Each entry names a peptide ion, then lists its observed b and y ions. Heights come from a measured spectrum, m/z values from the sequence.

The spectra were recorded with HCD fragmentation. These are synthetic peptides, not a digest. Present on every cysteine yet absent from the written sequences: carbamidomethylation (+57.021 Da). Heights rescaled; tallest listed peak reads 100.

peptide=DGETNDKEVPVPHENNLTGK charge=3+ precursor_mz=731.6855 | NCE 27
147.113   3 = y1 / 204.134   9 = y2 / 302.098   5 = b3 / 305.182   5 = y3 / 403.146   1 = b4 /
418.266   1 = y4 / 456.730   8 = y8 2+ / 494.715   5 = b9 2+ / 505.257   100 = y9 2+ / 543.241   13 = b10 2+ /
603.317   12 = y11 2+ / 632.216   2 = b6 / 646.352   4 = y6 / 652.852   9 = y12 2+ / 709.831   4 = b13 2+ /
774.352   1 = b14 2+ / 775.394   13 = y7 / 781.420   7 = y14 2+ / 838.934   5 = y15 2+ / 888.395   8 = b16 2+ /
889.353   15 = b8 / 895.955   6 = y16 2+ / 912.453   10 = y8 / 944.937   5 = b17 2+ / 946.479   9 = y17 2+ /
988.422   37 = b9 / 1009.506   52 = y9 / 1023.972   1 = b19 2+ / 1085.475   1 = b10 / 1108.575   1 = y10 /
1184.543   29 = b11 / 1205.627   8 = y11

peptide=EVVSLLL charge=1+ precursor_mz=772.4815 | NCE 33
229.118   100 = b2 / 245.186   44 = y2 / 328.187   47 = b3 / 358.270   3 = y3 / 415.219   52 = b4 /
445.302   3 = y4 / 528.303   27 = b5 / 641.387   10 = b6

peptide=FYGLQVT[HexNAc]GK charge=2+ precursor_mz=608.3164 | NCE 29
147.113   3 = y1 / 311.139   83 = b2 / 368.160   88 = b3 / 453.251   39 = y7 2+ / 481.245   28 = b4 /
508.261   5 = y3 / 607.330   7 = y4 / 609.303   58 = b5 / 708.372   100 = b6 / 735.388   16 = y5 /
905.494   45 = y7 / 1068.557   2 = y8

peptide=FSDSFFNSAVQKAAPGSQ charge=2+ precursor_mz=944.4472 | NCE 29
147.076   5 = y1 / 234.108   10 = y2 / 235.108   4 = b2 / 291.130   3 = y3 / 350.135   4 = b3 /
388.183   100 = y4 / 437.167   5 = b4 / 459.220   13 = y5 / 584.235   4 = b5 / 658.352   7 = y7 /
731.304   2 = b6 / 786.410   7 = y8 / 845.346   2 = b7 / 885.479   6 = y9 / 932.378   2 = b8 /
956.516   5 = y10 / 1003.416   2 = b9 / 1043.548   7 = y11 / 1102.484   3 = b10 / 1157.591   10 = y12 /
1230.543   2 = b11 / 1304.659   9 = y13 / 1358.638   1 = b12 / 1429.675   8 = b13 / 1451.728   2 = y14 /
1500.712   32 = b14

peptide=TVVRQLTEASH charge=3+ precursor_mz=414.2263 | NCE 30
156.077   84 = y1 / 201.123   22 = b2 / 243.109   28 = y2 / 292.679   3 = b5 2+ / 314.146   15 = y3 /
349.221   2 = b6 2+ / 443.188   10 = y4 / 456.293   4 = b4 / 471.244   7 = y8 2+ / 520.778   100 = y9 2+ /
544.236   16 = y5 / 570.312   14 = y10 2+ / 584.352   12 = b5 / 657.320   1 = y6 / 697.436   6 = b6

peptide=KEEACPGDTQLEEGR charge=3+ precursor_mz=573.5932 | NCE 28
175.119   3 = y1 / 232.140   18 = y2 / 258.145   4 = b2 / 302.158   10 = y5 2+ / 309.631   4 = b5 2+ /
358.158   1 = b6 2+ / 361.183   26 = y3 / 366.188   4 = y6 2+ / 386.668   4 = b7 2+ / 387.187   4 = b3 /
416.712   7 = y7 2+ / 444.182   7 = b8 2+ / 458.225   13 = b4 / 490.226   84 = y4 / 494.706   27 = b9 2+ /
551.262   39 = y10 2+ / 558.735   6 = b10 2+ / 603.310   100 = y5 / 615.277   6 = b11 2+ / 618.255   76 = b5 /
631.278   3 = y11 2+ / 731.368   26 = y6 / 772.329   10 = b7 / 832.416   15 = y7 / 887.356   30 = b8 /
947.443   9 = y8 / 988.404   10 = b9 / 1004.464   6 = y9 / 1101.517   4 = y10 / 1116.463   15 = b10

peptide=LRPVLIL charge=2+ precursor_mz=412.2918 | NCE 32
132.102   28 = y1 / 245.186   7 = y2 / 270.192   8 = b2 / 290.202   3 = b5 2+ / 355.750   1 = y6 2+ /
466.314   25 = b4 / 579.398   100 = b5 / 692.482   23 = b6 / 710.492   3 = y6

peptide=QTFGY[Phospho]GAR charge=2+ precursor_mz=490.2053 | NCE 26
175.119   7 = y1 / 230.114   11 = b2 / 246.156   2 = y2 / 302.118   7 = y5 2+ / 303.178   27 = y3 /
375.652   65 = y6 2+ / 426.176   2 = y7 2+ / 546.207   19 = y4 / 603.229   100 = y5 / 750.297   59 = y6 /
851.345   10 = y7

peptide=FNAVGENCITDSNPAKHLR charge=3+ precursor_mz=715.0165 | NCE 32
175.119   27 = y1 / 262.119   94 = b2 / 288.203   12 = y2 / 333.156   56 = b3 / 425.262   26 = y3 /
461.764   9 = y8 2+ / 553.357   8 = y4 / 569.802   17 = y10 2+ / 706.359   30 = y12 2+ / 721.447   40 = y6 /
763.381   18 = y13 2+ / 827.902   9 = y14 2+ / 856.413   100 = y15 2+ / 905.947   33 = y16 2+ / 922.522   35 = y8 /
941.465   33 = y17 2+ / 998.487   12 = y18 2+ / 1037.549   24 = y9 / 1138.596   66 = y10 / 1251.680   19 = y11

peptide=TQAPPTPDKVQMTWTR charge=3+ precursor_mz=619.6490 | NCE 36
175.119   14 = y1 / 230.114   100 = b2 / 276.167   4 = y2 / 301.151   25 = b3 / 462.246   12 = y3 /
525.282   12 = y8 2+ / 563.294   18 = y4 / 582.795   4 = y9 2+ / 631.322   58 = y10 2+ / 681.845   17 = y11 2+ /
694.334   22 = y5 / 730.372   20 = y12 2+ / 778.898   85 = y13 2+ / 814.417   7 = y14 2+ / 822.393   40 = y6 /
921.461   27 = y7 / 1049.556   24 = y8 / 1164.583   8 = y9 / 1261.636   40 = y10 / 1362.683   7 = y11 /
1459.736   17 = y12